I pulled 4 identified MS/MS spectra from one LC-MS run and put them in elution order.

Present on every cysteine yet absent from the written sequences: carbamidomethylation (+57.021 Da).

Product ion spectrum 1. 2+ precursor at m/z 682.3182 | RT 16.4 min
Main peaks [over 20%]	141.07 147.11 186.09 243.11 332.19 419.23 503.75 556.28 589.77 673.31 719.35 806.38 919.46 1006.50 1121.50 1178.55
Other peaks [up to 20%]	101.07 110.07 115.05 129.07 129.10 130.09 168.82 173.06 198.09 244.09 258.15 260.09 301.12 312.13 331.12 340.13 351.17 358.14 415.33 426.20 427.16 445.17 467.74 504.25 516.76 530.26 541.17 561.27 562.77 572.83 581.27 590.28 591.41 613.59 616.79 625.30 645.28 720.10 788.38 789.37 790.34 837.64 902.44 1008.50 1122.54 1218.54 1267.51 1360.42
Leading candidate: GGAGDSLSYHSGQK, 0.99
Protein's organism: Homo sapiens
Marked peaks:
* 101.07 = imm. Q
* 110.07 = imm. H
* 115.05 = b2
* 129.07 = internal GA
* 129.10 = y1-18
* 130.09 = y1-17
* 147.11 = y1
* 173.06 = internal GD
* 186.09 = b3
* 243.11 = b4
* 244.09 = internal AGD
* 258.15 = y2-17
* 260.09 = internal GDS
* 331.12 = internal AGDS
* 332.19 = y3
* 340.13 = b5-18
* 358.14 = b5
* 419.23 = y4
* 427.16 = b6-18
* 445.17 = b6
* 503.75 = y9^2+
* 556.28 = y5
* 561.27 = y10^2+
* 589.77 = y11^2+
* 616.79 = y12-17^2+
* 625.30 = y12^2+
* 645.28 = b8
* 673.31 = p-18^2+
* 719.35 = y6
* 788.38 = y7-18
* 790.34 = b9-18
* 806.38 = y7
* 902.44 = y8-17
* 919.46 = y8
* 1006.50 = y9
* 1178.55 = y11

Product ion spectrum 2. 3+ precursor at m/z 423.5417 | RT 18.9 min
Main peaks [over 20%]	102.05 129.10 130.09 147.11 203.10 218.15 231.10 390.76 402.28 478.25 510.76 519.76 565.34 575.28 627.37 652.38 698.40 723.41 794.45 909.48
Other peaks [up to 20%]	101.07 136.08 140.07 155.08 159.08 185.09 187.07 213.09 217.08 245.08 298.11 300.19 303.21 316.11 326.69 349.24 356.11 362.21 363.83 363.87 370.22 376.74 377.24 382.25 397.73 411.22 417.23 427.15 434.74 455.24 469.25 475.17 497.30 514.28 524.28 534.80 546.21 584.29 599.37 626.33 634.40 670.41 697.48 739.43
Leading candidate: TEEDAASYVRK, 0.99
Protein's organism: Homo sapiens
Marked peaks:
* 102.05 = imm. E
* 129.10 = y1-18
* 130.09 = y1-17
* 136.08 = imm. Y
* 147.11 = y1
* 159.08 = internal AS
* 187.07 = internal DA
* 203.10 = a2
* 213.09 = b2-18
* 217.08 = internal ED-28
* 231.10 = b2
* 245.08 = internal ED
* 298.11 = internal EDA-18
* 303.21 = y2
* 316.11 = internal EDA
* 326.69 = y5^2+
* 362.21 = y6^2+
* 397.73 = y7^2+
* 402.28 = y3
* 455.24 = y8^2+
* 475.17 = b4
* 510.76 = y9-18^2+
* 519.76 = y9^2+
* 546.21 = b5
* 565.34 = y4
* 575.28 = y10-18^2+
* 584.29 = y10^2+
* 652.38 = y5
* 723.41 = y6
* 794.45 = y7
* 909.48 = y8

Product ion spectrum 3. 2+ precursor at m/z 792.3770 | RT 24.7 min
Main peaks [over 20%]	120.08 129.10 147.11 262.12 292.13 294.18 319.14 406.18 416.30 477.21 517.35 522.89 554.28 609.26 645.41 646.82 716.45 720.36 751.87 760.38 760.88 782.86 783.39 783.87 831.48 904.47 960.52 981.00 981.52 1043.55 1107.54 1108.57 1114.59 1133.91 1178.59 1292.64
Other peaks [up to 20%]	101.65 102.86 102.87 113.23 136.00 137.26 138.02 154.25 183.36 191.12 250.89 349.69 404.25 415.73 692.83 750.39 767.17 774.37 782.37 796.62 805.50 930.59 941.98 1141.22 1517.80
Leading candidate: SGFNAM[Oxidation]EDAQTLRK, 0.99
Protein's organism: Homo sapiens
Marked peaks:
* 120.08 = imm. F
* 129.10 = y1-18
* 147.11 = y1
* 262.12 = internal FN
* 292.13 = b3
* 319.14 = internal GFN
* 406.18 = b4
* 416.30 = y3
* 477.21 = b5
* 517.35 = y4
* 554.28 = y9^2+
* 645.41 = y5
* 646.82 = y11^2+
* 716.45 = y6
* 720.36 = y12^2+
* 760.38 = p-64^2+
* 760.88 = p-64^2+ iso1
* 783.39 = p-18^2+
* 783.87 = p-17^2+
* 831.48 = y7
* 960.52 = y8
* 1043.55 = y9-64
* 1107.54 = y9
* 1114.59 = y10-64
* 1178.59 = y10
* 1292.64 = y11

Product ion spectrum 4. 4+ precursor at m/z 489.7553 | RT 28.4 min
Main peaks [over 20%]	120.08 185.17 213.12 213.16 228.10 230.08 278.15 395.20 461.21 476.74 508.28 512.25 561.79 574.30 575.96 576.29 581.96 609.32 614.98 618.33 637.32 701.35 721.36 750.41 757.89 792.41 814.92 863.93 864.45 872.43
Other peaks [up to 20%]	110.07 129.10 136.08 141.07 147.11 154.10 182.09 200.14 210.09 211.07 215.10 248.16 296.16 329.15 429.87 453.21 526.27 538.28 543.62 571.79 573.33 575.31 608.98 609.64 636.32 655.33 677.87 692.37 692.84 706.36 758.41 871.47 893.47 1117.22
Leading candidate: IVDNLQSRHTAFIGDRN, 0.99
Protein's organism: Homo sapiens
Marked peaks:
* 110.07 = imm. H
* 120.08 = imm. F
* 185.17 = a2
* 213.16 = b2
* 215.10 = internal VD
* 230.08 = internal DN
* 461.21 = y4
* 538.28 = b5-17
* 543.62 = y14^3+
* 574.30 = y5
* 581.96 = y15^3+
* 609.32 = b11-18^2+
* 614.98 = y16^3+
* 618.33 = b11^2+
* 637.32 = y11^2+
* 692.84 = y12-17^2+
* 701.35 = y12^2+
* 721.36 = y6
* 757.89 = y13^2+
* 792.41 = y7
* 814.92 = y14^2+
* 863.93 = y15-17^2+
* 872.43 = y15^2+

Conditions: The sample analysed here came from Homo sapiens. Acquired with HCD fragmentation.